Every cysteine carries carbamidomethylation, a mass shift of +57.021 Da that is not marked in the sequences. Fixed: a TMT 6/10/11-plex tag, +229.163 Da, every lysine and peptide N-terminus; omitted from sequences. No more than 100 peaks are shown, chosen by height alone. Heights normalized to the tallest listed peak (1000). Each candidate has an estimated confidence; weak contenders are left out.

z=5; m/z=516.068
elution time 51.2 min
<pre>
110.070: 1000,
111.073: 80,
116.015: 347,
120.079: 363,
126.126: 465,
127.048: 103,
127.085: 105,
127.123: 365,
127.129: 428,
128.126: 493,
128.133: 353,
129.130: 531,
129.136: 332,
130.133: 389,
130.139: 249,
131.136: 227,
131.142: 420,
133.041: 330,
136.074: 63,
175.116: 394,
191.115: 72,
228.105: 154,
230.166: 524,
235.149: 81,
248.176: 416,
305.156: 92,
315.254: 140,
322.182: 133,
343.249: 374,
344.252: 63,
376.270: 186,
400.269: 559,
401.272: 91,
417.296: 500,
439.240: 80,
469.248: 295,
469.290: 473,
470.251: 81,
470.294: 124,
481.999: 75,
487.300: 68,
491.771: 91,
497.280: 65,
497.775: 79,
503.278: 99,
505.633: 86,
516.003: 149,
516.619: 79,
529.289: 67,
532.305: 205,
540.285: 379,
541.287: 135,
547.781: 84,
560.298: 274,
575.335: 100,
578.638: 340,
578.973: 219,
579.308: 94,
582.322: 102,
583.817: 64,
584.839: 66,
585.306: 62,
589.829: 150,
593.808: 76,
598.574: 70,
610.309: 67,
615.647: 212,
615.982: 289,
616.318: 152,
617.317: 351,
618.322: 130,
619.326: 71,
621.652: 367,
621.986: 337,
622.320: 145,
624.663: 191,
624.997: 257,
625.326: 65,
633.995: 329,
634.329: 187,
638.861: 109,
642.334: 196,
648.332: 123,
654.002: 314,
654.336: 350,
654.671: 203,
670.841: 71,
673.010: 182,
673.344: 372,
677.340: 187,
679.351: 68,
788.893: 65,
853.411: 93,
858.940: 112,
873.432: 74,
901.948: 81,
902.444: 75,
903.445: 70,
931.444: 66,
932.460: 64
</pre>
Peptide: LGCGPEGERDIKEHAFFR 99%
Modified residues: only the fixed ones | Monoisotopic mass: 2575.3371 Da | Explained intensity: 72% | Protein: Protein kinase C beta type (Prkcb, P68404) | Residues: 584-601 | Taxon: Mus musculus
Identified fragments:
* 175.116 = y1 +R
* 322.182 = y2 +F
* 469.248 = y3 +F
* 540.285 = y4 +A
* 677.340 = y5 +H
* 582.322 = y7++ +KE
* 638.861 = y8++ +I
* 578.638 = y12+++
* 621.652 = y13+++ +E
* 654.002 = y14+++ +P
* 673.010 = y15+++ +G
* 343.249 = b1 +L
* 400.269 = b2 +G
* 560.298 = b3 +C
* 617.317 = b4 +G
* 633.995 = b13+++
* 305.156 = y2-NH3
* 858.940 = y12-NH3++
* 315.254 = a1
* 532.305 = a3
* 469.290 = int(KE-H2O)
* 487.300 = int(KE)
* 110.070 = imm H
* 120.079 = imm F
* 133.041 = imm C(cam)
* 230.166 = whole tag
* 126.126 = tag reporter
* 127.123 = tag reporter
* 127.129 = tag reporter
* 128.126 = tag reporter
* 128.133 = tag reporter
* 129.130 = tag reporter
* 129.136 = tag reporter
* 130.133 = tag reporter
* 130.139 = tag reporter
* 131.136 = tag reporter
* 131.142 = tag reporter
* 111.073 = imm H iso1
* 344.252 = b1 iso1
* 401.272 = b2 iso1
* 470.251 = y3 iso1
* 470.294 = int(KE-H2O) iso1
* 541.287 = y4 iso1
* 578.973 = y12+++ iso1
* 579.308 = y12+++ iso2
* 618.322 = b4 iso1
* 619.326 = b4 iso2
* 621.986 = y13+++ iso1
* 622.320 = y13+++ iso2
* 634.329 = b13+++ iso1
* 654.336 = y14+++ iso1
* 654.671 = y14+++ iso2
* 673.344 = y15+++ iso1

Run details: Sample: Mus musculus. Recorded for this sample: run type: fraction series; material: striatum; mixed conditions: vehicle + L-dopa and sitagliptin + L-dopa; fraction: fraction 11. The protein sample was treated with trypsin for digestion. Fragmentation: HCD; instrument: Orbitrap Exploris 240.